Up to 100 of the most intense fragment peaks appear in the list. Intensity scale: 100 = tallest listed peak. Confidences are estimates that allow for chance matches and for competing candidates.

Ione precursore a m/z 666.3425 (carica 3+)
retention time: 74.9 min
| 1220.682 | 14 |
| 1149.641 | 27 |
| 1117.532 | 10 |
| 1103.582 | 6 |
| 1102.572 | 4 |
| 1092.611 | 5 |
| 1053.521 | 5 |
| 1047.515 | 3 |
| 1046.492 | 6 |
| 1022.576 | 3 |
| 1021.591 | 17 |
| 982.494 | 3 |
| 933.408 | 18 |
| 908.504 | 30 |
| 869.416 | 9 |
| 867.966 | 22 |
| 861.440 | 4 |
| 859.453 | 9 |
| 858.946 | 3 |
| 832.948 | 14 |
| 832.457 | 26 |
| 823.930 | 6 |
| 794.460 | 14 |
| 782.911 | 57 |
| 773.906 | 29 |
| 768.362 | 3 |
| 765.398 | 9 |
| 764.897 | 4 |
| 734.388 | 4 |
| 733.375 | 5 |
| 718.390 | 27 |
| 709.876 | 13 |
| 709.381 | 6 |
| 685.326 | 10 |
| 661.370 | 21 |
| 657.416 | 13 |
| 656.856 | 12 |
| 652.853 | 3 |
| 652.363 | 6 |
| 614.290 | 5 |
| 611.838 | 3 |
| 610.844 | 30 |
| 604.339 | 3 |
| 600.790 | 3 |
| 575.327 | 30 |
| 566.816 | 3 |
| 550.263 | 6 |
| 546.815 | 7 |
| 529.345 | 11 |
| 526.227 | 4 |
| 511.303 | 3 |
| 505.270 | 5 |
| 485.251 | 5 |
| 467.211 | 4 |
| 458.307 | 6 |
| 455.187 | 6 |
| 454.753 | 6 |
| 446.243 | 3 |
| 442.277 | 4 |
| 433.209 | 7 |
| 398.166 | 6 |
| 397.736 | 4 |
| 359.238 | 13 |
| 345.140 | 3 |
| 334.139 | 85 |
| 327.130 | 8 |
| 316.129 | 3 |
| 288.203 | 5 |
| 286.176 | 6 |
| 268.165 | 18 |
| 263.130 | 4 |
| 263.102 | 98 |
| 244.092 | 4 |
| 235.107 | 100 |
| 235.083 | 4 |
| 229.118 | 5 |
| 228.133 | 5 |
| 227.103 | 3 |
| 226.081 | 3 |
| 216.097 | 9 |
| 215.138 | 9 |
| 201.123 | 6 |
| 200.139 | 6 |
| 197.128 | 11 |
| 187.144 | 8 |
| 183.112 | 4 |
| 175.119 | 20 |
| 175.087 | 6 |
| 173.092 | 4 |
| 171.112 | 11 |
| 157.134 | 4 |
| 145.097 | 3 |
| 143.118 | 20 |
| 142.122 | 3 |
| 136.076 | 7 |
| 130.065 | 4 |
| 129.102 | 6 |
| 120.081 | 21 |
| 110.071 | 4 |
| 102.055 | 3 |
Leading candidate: DFAVENTAGAINHQAVALR (secure)
Modified residues: none; Precursor mass error: -3.5 ppm; Explained intensity: 73%; Bond coverage: 16 of 18; Observed mass: 1996.006 Da
Annotated peaks: {"imm. E": 102.06, "imm. H": 110.07, "imm. F": 120.08, "AV-CO internal": 143.12, "TA-CO internal": 145.10, "AV internal": 171.11, "TA internal": 173.09, "y1": 175.12, "IN-CO internal": 200.14, "VE-CO internal": 201.12, "NT internal": 216.10, "EN-H2O internal": 226.08, "IN internal": 228.13, "VE internal": 229.12, "a2": 235.11, "EN internal": 244.09, "b2": 263.10, "y2": 288.20, "b3-H2O": 316.13, "ENT-H2O internal": 327.13, "b3": 334.14, "ENT internal": 345.14, "y3": 359.24, "y7^2+": 397.74, "b4": 433.21, "y8-NH3^2+": 446.24, "y8^2+": 454.75, "y4": 458.31, "y9^2+": 511.30, "y5": 529.35, "y10^2+": 546.82, "y11-NH3^2+": 566.82, "y11^2+": 575.33, "y12^2+": 610.84, "y13-H2O^2+": 652.36, "y13-NH3^2+": 652.85, "y13^2+": 661.37, "y14-H2O^2+": 709.38, "y14-NH3^2+": 709.88, "y14^2+": 718.39, "y15-H2O^2+": 773.91, "y15^2+": 782.91, "y7": 794.46, "y16-NH3^2+": 823.93, "y17-NH3^2+": 859.45, "y17^2+": 867.97, "y8": 908.50, "y9": 1021.59, "y10": 1092.61, "y11": 1149.64, "y12": 1220.68}

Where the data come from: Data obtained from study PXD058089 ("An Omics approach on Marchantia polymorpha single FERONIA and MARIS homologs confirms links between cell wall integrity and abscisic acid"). This sample is of Marchantia polymorpha origin. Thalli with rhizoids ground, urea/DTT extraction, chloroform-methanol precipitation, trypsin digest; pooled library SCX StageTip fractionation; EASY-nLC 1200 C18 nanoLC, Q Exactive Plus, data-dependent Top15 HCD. Sample details: run type: fraction series; material: thallus with rhizoids; pooled conditions: Tak-1, Tak-2, Mpfer-1, Mpmri-1; extract: strong cation exchange fractionation; fraction: SCX fraction 8. The sample was digested using trypsin. Note that the data were acquired on Q Exactive Plus with HCD fragmentation.